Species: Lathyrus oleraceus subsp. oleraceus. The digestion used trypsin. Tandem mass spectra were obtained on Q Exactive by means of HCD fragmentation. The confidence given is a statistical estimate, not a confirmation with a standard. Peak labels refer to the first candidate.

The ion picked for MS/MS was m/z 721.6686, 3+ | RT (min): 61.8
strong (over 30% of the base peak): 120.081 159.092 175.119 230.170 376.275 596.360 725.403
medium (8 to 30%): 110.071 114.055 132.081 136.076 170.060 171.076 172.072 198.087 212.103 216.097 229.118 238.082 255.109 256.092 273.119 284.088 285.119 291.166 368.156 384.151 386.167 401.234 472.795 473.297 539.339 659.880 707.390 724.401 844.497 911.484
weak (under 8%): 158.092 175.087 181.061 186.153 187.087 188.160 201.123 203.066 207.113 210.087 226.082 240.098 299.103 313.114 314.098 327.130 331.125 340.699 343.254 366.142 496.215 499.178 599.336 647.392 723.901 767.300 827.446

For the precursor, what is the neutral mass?
Computed: 2161.984 Da. Method: (m/z − 1.00728) × 3.

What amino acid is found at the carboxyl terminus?
Residue: lysine (K).

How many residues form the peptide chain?
Peptide length = 17 residues.

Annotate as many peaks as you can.
376.28 -> y(1) +K(+229.16), 539.34 -> y(2) +Y, 596.36 -> y(3) +G, 725.40 -> y(4) +E, 911.48 -> y(5) +W, 114.06 -> b(1) +(+42.01)-A, 171.08 -> b(2) +G, 285.12 -> b(3) +N, 386.17 -> b(4) +T, 707.39 -> y(4)-H2O, 368.16 -> b(4)-H2O, 496.22 -> b(5)-H2O, 172.07 -> internal GN, 198.09 -> internal NT-H2O, 203.07 -> internal DS, 216.10 -> internal NT, 255.11 -> internal GNT-H2O, 273.12 -> internal GNT, 313.11 -> internal QDS-H2O, 331.13 -> internal QDS, 120.08 -> F immonium, 136.08 -> Y immonium, 159.09 -> W immonium, 230.17 -> whole tag

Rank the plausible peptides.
{"(+42.01)-AGNTQDSSSQSFWEGYK(+229.16)": 0.99}

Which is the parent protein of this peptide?
Succinate dehydrogenase (KIW84_073334, A0A9D4VNJ4, Pisum sativum), residues 2 to 18.

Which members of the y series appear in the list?
y1, y2, y3, y4 and y5.

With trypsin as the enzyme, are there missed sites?
No, none.